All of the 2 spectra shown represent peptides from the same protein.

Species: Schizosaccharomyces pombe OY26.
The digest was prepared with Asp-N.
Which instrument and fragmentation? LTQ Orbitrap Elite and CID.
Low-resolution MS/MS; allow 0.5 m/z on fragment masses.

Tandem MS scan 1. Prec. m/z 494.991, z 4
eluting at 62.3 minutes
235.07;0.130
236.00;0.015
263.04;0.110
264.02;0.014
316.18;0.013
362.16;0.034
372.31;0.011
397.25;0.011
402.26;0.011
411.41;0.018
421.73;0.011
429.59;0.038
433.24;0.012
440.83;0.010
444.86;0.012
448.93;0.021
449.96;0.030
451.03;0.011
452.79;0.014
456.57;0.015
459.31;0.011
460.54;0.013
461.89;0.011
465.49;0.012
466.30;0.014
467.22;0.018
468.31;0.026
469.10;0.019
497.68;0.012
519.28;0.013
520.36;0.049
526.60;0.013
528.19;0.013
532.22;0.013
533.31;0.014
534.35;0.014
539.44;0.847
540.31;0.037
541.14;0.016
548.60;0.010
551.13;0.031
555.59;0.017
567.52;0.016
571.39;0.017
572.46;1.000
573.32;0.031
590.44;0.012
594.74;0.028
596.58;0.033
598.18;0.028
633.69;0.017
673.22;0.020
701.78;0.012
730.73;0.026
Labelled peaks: 594.74 (y11^2) | 520.36 (y15^3) | 539.44 (y16^3 +G) | 572.46 (y17^3 +V) | 263.04 (b2 +DF) | 362.16 (b3 +V) | 235.07 (a2)
Proposed sequence: DFVGVDGVGHYPSKASEGR
Confidence: 0.99

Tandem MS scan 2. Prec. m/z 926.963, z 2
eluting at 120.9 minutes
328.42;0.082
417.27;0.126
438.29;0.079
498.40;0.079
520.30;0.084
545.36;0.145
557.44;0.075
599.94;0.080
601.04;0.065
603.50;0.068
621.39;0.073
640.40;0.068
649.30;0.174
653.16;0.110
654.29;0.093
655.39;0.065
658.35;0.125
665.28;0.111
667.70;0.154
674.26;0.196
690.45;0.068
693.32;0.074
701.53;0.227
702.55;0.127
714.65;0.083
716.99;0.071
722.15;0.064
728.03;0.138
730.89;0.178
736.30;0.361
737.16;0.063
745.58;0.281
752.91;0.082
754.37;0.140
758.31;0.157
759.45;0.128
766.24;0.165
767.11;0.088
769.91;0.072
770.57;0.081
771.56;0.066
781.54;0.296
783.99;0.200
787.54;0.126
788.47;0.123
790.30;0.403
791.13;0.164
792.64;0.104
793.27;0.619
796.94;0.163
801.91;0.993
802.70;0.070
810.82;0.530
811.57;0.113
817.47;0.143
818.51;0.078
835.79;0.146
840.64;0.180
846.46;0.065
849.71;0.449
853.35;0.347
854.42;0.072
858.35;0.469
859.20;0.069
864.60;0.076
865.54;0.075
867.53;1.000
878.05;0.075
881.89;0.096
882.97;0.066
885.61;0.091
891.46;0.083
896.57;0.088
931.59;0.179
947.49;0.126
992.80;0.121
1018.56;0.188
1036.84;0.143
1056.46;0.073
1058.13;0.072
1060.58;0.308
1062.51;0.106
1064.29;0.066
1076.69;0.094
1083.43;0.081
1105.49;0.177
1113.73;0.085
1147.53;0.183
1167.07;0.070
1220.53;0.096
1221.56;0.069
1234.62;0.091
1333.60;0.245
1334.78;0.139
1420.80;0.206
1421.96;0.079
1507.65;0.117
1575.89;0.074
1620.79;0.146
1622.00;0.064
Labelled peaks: 520.30 (y5) | 690.45 (b7) | 931.59 (b9 +KL) | 1018.56 (b10 +S) | 1105.49 (b11 +S) | 1220.53 (b12 +D) | 1333.60 (b13 +L) | 1420.80 (b14 +S) | 1507.65 (b15 +S) | 1620.79 (b16 +L) | 810.82 (b16^2) | 867.53 (b17^2 +L) | 557.44 (b6-H2O) | 790.30 (y15^2 or a8) | 1221.56 (b12 isotope) | 1334.78 (b13 isotope) | 1421.96 (b14 isotope)
Proposed sequence: DSAPGFDKLSSDLSSLLT
Confidence: 0.99

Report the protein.
Putative endoplasmic reticulum metallopeptidase 1 (erm1, O94702).

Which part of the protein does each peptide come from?
DSAPGFDKLSSDLSSLLT (631-648), DFVGVDGVGHYPSKASEGR (769-787).

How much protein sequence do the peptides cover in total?
Out of 822 residues, 37; that is 5%.